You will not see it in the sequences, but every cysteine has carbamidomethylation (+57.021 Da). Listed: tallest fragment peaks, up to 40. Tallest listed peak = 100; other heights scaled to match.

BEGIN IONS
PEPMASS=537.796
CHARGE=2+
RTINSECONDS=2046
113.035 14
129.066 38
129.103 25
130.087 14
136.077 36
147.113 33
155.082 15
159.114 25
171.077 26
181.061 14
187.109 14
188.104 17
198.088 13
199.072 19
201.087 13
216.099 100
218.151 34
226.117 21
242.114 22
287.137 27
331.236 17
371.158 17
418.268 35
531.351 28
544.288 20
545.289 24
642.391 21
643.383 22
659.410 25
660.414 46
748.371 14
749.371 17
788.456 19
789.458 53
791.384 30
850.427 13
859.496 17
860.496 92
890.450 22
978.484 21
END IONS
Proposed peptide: TNAEQLSLAK (confidence 99%)
Mods: none; Formula: C45H79N13O17; Share of listed intensity explained: 41%; Backbone bonds with an ion: 8 of 9; Residues the ladder does not order: T1-N2
Interpreted peaks: 216.099 is b_2, 418.268 is y_4, 218.151 is y_2, 147.113 is y_1, 531.351 is y_5, 287.137 is b_3, 659.410 is y_6, 129.103 is y_1-H2O, 642.391 is y_6-NH3, 788.456 is y_7, 199.072 is b_2-NH3, 859.496 is y_8, 188.104 is a_2, 331.236 is y_3, 130.087 is y_1-NH3, 198.088 is b_2-H2O

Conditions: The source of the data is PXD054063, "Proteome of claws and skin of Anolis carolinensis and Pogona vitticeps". The study's record names Anolis carolinensis and Pogona vitticeps. Sample details: material: back skin. The digesting enzyme was trypsin. Spectra from Orbitrap Exploris 480, fragmentation method HCD.